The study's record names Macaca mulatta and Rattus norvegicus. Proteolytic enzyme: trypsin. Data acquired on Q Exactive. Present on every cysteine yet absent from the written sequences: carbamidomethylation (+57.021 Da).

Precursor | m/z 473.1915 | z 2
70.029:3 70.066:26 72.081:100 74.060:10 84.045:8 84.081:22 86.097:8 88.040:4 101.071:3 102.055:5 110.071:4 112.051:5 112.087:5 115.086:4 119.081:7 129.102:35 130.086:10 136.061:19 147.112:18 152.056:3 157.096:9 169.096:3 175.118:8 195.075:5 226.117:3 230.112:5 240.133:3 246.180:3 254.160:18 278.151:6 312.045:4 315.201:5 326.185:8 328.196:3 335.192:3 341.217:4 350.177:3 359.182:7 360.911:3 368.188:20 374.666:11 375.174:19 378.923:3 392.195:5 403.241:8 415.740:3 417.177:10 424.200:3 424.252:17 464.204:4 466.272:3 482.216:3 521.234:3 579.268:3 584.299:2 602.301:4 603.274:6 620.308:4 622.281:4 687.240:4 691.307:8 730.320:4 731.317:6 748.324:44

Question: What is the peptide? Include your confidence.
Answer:
1. VGS[Phospho]TENMK | 99%

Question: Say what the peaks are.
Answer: 72.081 is immonium V, 74.060 is immonium T, 84.045 is immonium E-H2O, 84.081 is immonium K-NH3, 102.055 is immonium E, 129.102 is a2, 130.086 is y1-NH3, 147.112 is y1, 157.096 is b2, 226.117 is b3-H3PO4, 278.151 is y2, 374.666 is y7-H3PO4(2+), 392.195 is y3, 424.200 is precursor-H3PO4(2+), 521.234 is y4, 622.281 is y5, 691.307 is y6-H3PO4, 748.324 is y7-H3PO4